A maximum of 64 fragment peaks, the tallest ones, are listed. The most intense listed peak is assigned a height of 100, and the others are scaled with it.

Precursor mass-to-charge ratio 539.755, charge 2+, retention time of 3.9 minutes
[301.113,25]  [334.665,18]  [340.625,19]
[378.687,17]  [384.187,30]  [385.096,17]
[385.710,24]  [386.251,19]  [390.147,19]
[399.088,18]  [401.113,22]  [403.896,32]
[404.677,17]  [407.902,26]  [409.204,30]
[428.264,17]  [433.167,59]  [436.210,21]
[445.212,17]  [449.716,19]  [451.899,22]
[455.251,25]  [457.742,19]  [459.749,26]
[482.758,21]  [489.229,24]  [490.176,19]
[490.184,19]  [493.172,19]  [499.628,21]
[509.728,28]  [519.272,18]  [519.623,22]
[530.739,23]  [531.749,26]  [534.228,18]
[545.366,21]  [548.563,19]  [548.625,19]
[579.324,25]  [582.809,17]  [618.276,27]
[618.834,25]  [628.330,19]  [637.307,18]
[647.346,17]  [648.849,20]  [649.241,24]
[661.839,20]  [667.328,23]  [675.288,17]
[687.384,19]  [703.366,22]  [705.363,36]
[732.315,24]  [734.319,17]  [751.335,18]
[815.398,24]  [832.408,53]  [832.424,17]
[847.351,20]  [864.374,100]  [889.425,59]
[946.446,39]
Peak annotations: 864.374 [y9], 433.167 [y5], 889.425 [b9], 832.408 [b8], 946.446 [b10], 301.113 [int(GEGG)], 489.229 [y10(2+)], 649.241 [y7], 703.366 [b7], 436.210 [b9-H2O(2+)], 628.330 [b6-H2O], 445.212 [b9(2+)]
Candidate peptides:
1) TLKSSEGEGGN	high, 99%
Mods: none
Intensity explained: 30%
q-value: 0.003
Stretches of unproven order: K3-S4, S5-E6

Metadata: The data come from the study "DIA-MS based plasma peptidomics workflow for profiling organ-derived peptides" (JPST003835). Organism: Mus musculus. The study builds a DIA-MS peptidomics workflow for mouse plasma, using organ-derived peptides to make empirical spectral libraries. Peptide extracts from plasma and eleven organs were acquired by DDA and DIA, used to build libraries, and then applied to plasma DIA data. Sample details: material: kidney; extract: endogenous peptide extract. Peptides analyzed as is, no protease digest. MS instrument: timsTOF HT.